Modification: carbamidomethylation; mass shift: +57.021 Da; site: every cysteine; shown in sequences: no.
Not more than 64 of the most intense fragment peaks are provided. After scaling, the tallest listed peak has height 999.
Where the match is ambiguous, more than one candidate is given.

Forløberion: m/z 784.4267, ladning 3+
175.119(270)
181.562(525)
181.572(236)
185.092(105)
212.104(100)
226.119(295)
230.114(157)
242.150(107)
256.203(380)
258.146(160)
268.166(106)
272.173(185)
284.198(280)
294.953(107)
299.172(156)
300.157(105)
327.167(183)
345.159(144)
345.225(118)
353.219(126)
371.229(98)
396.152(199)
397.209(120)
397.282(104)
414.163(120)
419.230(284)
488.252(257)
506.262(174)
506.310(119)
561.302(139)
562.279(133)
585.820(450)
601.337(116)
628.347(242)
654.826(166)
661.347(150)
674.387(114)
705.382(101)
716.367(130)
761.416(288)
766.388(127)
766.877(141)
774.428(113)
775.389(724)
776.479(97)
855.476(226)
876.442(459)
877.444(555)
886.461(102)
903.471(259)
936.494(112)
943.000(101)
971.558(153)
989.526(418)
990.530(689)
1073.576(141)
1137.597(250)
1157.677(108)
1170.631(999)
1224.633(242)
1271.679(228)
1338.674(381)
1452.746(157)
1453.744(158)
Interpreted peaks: 175.119: y1 +R, 562.279: y4 +QVC, 661.347: y5 +V, 774.428: y6 +L, 903.471: y7 +E, 1073.576: y8 +K(ac), 1170.631: y9 +P, 585.820: y9 2+, 1271.679: y10 +T, 284.198: b2 +K(ac)I, 397.282: b3 +I, 628.347: b5 +CA, 855.476: b7 +LN, 256.203: a2, 299.172: ALN internal, 327.167: PQT internal, 345.159: ICA internal, 397.209: PK(ac)E internal
Interpretation: K(ac)IICALNPQTPK(ac)ELVQVCR [0.90]
Mods: acetylation on K1 and acetylation on K12 | Elemental formula: C102H175N29O30S2 | Theoretical neutral mass: 2350.2501 Da | Explained intensity: 32% | Backbone bonds with an ion: 12 of 18 | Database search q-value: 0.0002 | Source protein: Transcriptional activator protein DAL81 (DAL81, P21657) | Residues: 632-650 | Measured neutral mass: 2350.258 Da | Residues whose order the peaks leave open: K1-I2, C4-A5, L6-N7, P8-Q9, Q16-C18

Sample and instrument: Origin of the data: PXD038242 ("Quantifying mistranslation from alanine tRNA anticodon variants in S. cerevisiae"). The sample derives from Saccharomyces cerevisiae. Recorded for this sample: material: cells; medium: medium lacking leucine and uracil. Proteins were cut into peptides with trypsin. MS/MS on Orbitrap Eclipse, fragmentation by HCD.